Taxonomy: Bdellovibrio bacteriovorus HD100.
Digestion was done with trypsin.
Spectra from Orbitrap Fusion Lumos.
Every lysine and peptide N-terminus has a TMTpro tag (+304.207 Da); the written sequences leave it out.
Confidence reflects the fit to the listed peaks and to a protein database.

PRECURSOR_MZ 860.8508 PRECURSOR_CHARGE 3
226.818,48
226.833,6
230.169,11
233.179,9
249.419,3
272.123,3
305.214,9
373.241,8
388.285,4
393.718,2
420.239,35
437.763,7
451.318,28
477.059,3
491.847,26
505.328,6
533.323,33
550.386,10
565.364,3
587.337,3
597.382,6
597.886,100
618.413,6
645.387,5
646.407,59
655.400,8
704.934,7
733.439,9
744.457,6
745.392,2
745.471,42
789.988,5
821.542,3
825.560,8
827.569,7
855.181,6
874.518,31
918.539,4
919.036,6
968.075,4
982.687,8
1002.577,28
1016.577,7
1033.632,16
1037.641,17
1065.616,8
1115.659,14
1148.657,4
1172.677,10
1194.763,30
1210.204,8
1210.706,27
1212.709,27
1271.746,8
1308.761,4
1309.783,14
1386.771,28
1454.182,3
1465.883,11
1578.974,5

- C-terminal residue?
  It is lysine (K).

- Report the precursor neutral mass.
  2579.531 Da, calculated as (m/z − 1.00728) × 3.

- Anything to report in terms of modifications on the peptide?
  None.

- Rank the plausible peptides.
  DIIVEQLGVDPDKVK (very high)

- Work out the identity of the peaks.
  597.886 (y5(2+)) | 646.407 (b3) | 745.471 (b4) | 420.239 (b1) | 533.323 (b2) | 874.518 (b5) | 1194.763 (y5) | 451.318 (y1) | 1002.577 (b6) | 1386.771 (b10) | 491.847 (y3(2+)) | 1309.783 (y6) | 1115.659 (b7) | 1465.883 (y8) | 1172.677 (b8) | 550.386 (y2) | 305.214 (intact tag) | 733.439 (y8(2+)) | 982.687 (y3) | 1271.746 (b9) | 655.400 (y6(2+)) | 1065.616 (b14(2+)) | 704.934 (y7(2+)) | 744.457 (PDKV internal) | 855.181 (precursor-NH3(3+)) | 919.036 (y11(2+) iso1) | 618.413 (a3) | 505.328 (a2) | 789.988 (y9(2+)) | 645.387 (PDK internal) | 1578.974 (y9) | 918.539 (y11(2+)) | 968.075 (y12(2+)) | 272.123 (GVD internal)

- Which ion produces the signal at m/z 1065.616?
  What appears at m/z 1065.616 is b14(2+), namely the first 14 residues (DIIVEQLGVDPDKV), charge 2+.

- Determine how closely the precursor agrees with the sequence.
  Theoretical m/z = 860.8525, thus error = -1.9 ppm.

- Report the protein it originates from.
  Acyl carrier protein (acpP, Q6MLJ8), residues 9 to 23.